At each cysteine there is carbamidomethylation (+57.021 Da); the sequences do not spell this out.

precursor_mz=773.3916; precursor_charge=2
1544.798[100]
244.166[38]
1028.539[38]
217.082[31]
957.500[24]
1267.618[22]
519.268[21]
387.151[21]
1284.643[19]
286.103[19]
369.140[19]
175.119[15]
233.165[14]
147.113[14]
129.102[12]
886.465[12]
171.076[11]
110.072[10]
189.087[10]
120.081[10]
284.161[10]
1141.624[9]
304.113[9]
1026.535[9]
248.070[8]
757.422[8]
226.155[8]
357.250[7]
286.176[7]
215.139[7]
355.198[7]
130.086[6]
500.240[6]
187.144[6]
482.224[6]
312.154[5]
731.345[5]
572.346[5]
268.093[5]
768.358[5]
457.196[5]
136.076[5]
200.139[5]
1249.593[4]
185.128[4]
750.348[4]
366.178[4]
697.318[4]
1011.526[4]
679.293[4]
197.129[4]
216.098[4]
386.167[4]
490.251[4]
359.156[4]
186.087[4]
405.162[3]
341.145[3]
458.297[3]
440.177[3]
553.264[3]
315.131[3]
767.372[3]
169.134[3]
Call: TDSTLAAENANTLPK (prob. 99%)
Molecular formula: C64H108N18O26
Precursor mass error: +0.3 ppm
Share of listed intensity explained: 43%
Bond coverage: 12 of 14
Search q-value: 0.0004
Order not shown by the fragments: T1-D2, N9-A10
Peak assignments:
y1-H2O: 129.102
y1-NH3: 130.086
y1: 147.113
a2: 189.087
b2: 217.082
y2-H2O: 226.155
y2: 244.166
b3-H2O: 286.103
internal TLA: 286.176
b3: 304.113
internal AEN: 315.131
y3: 357.250
internal AAEN: 386.167
b4-H2O: 387.151
b4: 405.162
y4: 458.297
b5-H2O: 500.240
y5: 572.346
y7: 757.422
y8: 886.465
y9: 957.500
y10: 1028.539
y11: 1141.624

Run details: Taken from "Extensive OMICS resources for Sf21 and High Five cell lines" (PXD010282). The study covers Spodoptera frugiperda and Trichoplusia ni. Experimental condition: strain: Sf21; material: cells; extract: tryptic peptides, high pH reversed-phase prefractionated; method: MaxQuant Andromeda peak list, HCD FTMS. The protease used was trypsin. Charge deconvolution was applied to those fragments whose charge was readable.